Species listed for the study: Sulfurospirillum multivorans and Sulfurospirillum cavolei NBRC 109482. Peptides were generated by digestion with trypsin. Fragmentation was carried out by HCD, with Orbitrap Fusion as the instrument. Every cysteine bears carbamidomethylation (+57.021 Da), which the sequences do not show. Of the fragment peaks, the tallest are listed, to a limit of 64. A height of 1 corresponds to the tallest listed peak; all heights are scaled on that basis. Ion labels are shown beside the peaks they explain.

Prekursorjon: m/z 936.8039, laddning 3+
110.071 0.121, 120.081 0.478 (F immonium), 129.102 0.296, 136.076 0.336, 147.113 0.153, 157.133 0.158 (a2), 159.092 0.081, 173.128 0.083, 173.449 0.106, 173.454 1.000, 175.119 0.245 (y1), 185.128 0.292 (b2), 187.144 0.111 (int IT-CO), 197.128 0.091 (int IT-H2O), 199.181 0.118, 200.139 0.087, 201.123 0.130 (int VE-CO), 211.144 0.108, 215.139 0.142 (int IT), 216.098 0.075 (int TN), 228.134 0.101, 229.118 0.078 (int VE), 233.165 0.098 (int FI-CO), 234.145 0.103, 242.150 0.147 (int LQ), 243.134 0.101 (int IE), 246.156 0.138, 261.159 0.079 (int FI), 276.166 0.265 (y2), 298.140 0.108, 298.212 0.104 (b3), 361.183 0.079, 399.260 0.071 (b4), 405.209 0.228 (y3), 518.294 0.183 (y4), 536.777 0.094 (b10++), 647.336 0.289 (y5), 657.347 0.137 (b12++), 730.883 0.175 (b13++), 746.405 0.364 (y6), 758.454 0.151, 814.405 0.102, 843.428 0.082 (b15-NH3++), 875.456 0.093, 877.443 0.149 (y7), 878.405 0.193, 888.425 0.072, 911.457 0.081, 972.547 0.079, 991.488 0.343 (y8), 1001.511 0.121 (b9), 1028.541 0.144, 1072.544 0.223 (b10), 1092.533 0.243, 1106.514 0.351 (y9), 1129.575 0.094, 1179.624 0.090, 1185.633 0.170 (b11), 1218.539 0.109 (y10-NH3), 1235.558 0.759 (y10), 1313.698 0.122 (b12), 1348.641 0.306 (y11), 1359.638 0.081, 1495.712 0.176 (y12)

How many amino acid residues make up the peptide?
The peptide is 24 residues long.

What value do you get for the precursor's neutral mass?
Computed: 2807.390 Da. Method: (m/z − 1.00728) × 3.

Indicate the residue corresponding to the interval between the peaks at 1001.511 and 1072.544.
That is a gap of 71.033, so it matches alanine (A) (residue mass 71.037).

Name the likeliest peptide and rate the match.
IAITNKDNMALQFIEDNMVELETR
P(correct): 99%
Alternatives: none close

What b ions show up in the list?
b2, b3, b4, b9, b10, b11, b12 and b13.

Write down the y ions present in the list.
y1, y2, y3, y4, y5, y6, y7, y8, y9, y10, y11 and y12.

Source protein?
diguanylate cyclase (SMUL_1950, A0AA86ALU5, Sulfurospirillum multivorans), residues 81 to 104.